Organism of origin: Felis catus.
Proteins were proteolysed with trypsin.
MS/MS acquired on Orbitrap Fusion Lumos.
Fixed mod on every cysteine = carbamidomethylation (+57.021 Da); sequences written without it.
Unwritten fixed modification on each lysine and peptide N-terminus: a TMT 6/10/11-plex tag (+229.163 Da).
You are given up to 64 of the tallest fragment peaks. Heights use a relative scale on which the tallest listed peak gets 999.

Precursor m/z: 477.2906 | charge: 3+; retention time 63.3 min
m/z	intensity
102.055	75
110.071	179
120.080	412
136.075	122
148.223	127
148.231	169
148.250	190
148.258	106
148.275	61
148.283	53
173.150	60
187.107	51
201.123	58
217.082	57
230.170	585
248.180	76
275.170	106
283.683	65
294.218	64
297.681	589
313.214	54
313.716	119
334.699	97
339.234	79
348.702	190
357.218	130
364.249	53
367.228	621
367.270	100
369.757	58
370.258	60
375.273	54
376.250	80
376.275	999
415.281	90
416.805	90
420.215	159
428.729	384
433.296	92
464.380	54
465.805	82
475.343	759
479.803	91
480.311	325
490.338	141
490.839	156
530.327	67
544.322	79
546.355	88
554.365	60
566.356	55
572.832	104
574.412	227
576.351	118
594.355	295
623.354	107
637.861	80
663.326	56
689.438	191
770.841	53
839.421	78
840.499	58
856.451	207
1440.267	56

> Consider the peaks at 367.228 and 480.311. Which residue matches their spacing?
Gap 113.083: leucine or isoleucine (L/I), residue mass 113.084.

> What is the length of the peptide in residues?
Peptide length = 8 residues.

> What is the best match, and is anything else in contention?
- HINFDVVK (confidence 0.99)

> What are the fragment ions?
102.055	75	?
110.071	179	imm(H)
120.080	412	imm(F)
136.075	122	?
148.223	127	?
148.231	169	?
148.250	190	?
148.258	106	?
148.275	61	?
148.283	53	?
173.150	60	?
187.107	51	?
201.123	58	?
217.082	57	?
230.170	585	whole tag
248.180	76	?
275.170	106	?
283.683	65	?
294.218	64	?
297.681	589	b3^2
313.214	54	?
313.716	119	?
334.699	97	?
339.234	79	a1
348.702	190	?
357.218	130	?
364.249	53	?
367.228	621	b1
367.270	100	?
369.757	58	?
370.258	60	?
375.273	54	?
376.250	80	?
376.275	999	y1
415.281	90	?
416.805	90	?
420.215	159	b5-NH3^2
428.729	384	b5^2
433.296	92	?
464.380	54	?
465.805	82	?
475.343	759	y2
479.803	91	?
480.311	325	b2
490.338	141	?
490.839	156	?
530.327	67	?
544.322	79	?
546.355	88	?
554.365	60	?
566.356	55	a3
572.832	104	?
574.412	227	y3
576.351	118	?
594.355	295	b3
623.354	107	?
637.861	80	?
663.326	56	?
689.438	191	y4
770.841	53	?
839.421	78	b5-NH3
840.499	58	?
856.451	207	b5
1440.267	56	?

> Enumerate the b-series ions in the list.
b1, b2, b3 and b5.

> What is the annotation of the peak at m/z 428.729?
Ion b5^2 is the peak at m/z 428.729: the first 5 residues (HINFD), charge 2+.